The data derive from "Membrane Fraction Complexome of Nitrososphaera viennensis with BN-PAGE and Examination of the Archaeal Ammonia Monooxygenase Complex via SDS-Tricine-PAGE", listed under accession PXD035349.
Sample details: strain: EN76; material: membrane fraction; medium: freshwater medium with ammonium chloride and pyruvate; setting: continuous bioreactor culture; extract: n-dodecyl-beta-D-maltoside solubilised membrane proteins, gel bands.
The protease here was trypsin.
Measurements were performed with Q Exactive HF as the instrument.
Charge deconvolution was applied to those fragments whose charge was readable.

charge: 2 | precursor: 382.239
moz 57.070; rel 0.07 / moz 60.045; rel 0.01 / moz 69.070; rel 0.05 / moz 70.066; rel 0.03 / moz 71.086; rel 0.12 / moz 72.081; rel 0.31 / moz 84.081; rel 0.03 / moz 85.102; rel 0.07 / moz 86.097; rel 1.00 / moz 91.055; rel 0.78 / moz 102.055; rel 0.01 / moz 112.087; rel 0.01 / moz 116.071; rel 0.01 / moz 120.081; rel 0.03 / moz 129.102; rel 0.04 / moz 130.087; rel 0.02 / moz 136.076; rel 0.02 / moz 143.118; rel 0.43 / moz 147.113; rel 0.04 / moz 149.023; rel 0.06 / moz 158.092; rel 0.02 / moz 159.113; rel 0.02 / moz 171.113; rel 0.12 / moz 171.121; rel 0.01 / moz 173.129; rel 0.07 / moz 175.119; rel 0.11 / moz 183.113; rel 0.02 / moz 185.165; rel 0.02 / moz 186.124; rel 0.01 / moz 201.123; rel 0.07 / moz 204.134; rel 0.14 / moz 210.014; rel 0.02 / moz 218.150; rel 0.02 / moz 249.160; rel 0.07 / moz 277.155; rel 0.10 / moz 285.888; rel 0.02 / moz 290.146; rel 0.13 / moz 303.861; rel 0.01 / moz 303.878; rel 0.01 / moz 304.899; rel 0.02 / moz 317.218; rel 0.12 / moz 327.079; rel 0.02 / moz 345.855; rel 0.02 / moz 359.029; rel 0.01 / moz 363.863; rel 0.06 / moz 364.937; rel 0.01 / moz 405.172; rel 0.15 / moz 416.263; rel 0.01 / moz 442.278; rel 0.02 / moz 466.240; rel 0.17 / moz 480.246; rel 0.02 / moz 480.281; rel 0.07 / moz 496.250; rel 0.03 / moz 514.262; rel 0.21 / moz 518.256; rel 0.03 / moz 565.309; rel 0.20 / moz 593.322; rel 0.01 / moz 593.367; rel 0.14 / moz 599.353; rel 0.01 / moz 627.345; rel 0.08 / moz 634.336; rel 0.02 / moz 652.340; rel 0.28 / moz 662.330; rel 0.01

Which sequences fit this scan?
1) AVLYIGK (prob. 99%)

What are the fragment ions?
72.081 imm(V), 84.081 imm(K-17), 86.097 imm(L/I), 129.102 y1-18, 130.087 y1-17, 136.076 imm(Y), 143.118 a2, 147.113 y1, 171.113 b2, 186.124 y2-18, 204.134 y2, 249.160 internal LY-28, 277.155 internal LY, 317.218 y3, 480.281 y4, 593.367 y5, 599.353 b6-18

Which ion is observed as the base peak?
m/z 86.097 is due to imm(L/I), that is, the immonium ion of leucine or isoleucine.